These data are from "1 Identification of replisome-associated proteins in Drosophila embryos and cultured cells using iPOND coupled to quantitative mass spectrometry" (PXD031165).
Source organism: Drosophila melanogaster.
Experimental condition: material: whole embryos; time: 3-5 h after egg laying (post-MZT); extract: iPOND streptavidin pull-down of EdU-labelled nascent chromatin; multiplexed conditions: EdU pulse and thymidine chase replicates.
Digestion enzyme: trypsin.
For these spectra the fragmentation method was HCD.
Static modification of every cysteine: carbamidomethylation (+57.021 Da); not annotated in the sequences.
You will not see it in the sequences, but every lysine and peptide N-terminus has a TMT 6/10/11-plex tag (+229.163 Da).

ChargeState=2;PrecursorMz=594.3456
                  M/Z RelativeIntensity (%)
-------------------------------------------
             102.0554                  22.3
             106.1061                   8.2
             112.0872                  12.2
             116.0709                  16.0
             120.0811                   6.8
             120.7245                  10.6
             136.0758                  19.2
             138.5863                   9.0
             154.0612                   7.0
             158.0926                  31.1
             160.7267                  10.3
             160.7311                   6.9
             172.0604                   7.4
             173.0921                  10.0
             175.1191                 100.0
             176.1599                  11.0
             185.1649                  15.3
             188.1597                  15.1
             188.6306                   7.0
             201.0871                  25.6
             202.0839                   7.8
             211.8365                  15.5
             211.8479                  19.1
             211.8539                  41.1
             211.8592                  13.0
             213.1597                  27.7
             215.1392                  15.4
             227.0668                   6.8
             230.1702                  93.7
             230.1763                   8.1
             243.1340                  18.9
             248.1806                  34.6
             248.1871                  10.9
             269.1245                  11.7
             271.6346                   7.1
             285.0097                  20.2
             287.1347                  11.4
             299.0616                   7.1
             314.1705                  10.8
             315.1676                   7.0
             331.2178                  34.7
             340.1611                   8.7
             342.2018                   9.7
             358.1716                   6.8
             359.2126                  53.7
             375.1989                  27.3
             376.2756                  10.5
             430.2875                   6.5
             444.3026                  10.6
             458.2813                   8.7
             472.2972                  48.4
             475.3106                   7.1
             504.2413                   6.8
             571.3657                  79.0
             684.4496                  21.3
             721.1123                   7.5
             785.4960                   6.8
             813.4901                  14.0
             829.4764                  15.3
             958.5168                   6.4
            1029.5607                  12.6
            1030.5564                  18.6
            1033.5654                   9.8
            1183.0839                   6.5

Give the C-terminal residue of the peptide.
Arginine, R.

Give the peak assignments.
175.12 = y1, 375.20 = y3, 504.24 = y4, 829.48 = y7, 359.21 = b1, 472.30 = b2, 571.37 = b3, 684.45 = b4, 813.49 = b5, 158.09 = y1-NH3, 287.13 = y2-NH3, 358.17 = y3-NH3, 331.22 = a1, 444.30 = a2, 785.50 = a5, 314.17 = int IEA, 342.20 = int VIE, 102.06 = immonium E, 112.09 = immonium R-NH3, 230.17 = whole tag

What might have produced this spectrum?
ELVIEAER (0.99)

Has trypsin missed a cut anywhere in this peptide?
It has none.

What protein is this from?
Eukaryotic translation initiation factor 5 (eIF5, Q9VXK6), residues 285 to 292.